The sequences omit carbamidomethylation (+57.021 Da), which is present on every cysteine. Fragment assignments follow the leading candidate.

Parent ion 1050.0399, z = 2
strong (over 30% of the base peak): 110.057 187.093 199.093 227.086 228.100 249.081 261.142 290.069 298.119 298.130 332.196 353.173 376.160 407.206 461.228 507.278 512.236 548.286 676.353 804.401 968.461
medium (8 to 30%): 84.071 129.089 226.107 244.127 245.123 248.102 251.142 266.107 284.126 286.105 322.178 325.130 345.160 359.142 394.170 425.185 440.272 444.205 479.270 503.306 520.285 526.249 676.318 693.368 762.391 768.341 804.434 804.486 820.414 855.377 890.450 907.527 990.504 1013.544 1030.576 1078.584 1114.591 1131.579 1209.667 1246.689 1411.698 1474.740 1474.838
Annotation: y2-NH3 = 244.127, y3 = 332.196, y4-NH3 = 444.205, y4 = 461.228, b5 = 512.236, b7 = 762.391, y6 = 768.341, y7 = 855.377, b8 = 890.450, y8 = 968.461, b10 = 1131.579, y12 = 1474.740
Interpretation: DVPEALHQQILSFCEANK (prob. 90%)
Mods: only the fixed ones | Elemental formula: C91H143N25O30S | Calculated monoisotopic mass: 2098.0153 Da | Mass error: +23.8 ppm | Cleavages seen: 9 of 17 | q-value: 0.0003 | Protein: Surfactin synthase subunit 1 (srfAA, P27206) | Residues: 230-247 | Observed mass: 2098.065 Da

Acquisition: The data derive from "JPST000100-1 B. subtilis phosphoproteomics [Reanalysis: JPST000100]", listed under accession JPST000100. Organism of origin: Bacillus subtilis. Conditions of this sample: extract: phosphopeptide enrichment. Peptides were generated by digestion with trypsin. Instrument = TripleTOF 5600.